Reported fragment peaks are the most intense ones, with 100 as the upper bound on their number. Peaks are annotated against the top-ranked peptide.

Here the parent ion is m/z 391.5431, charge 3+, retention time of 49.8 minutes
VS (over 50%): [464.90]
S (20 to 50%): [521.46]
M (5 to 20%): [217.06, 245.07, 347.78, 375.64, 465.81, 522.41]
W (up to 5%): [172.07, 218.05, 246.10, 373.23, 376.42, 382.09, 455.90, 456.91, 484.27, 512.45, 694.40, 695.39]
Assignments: 484.27 y4; 694.40 y6 +PL; 347.78 y6++; 464.90 y8++ +FS; 521.46 y9++ +L; 245.07 b2 +ML; 455.90 y8-H2O++; 512.45 y9-H2O++; 217.06 a2; 695.39 y6 iso1
Top hit: MLFSPLEHAK, 0.99
Molecular formula: C54H85N13O14S
Matched intensity: 81%
Backbone bonds with an ion: 4 of 9
Organism: Streptococcus agalactiae
Measured neutral mass: 1171.607 Da
Order taken from the database: F3-S4, P5-L6, E7-K10

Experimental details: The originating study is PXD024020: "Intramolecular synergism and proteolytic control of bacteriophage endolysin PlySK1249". The study covers Streptococcus agalactiae FSL S3-026 and Streptococcus dysgalactiae subsp. equisimilis SK1249. Enzyme: trypsin. Fragment masses are of low resolution, good to about 0.5 m/z.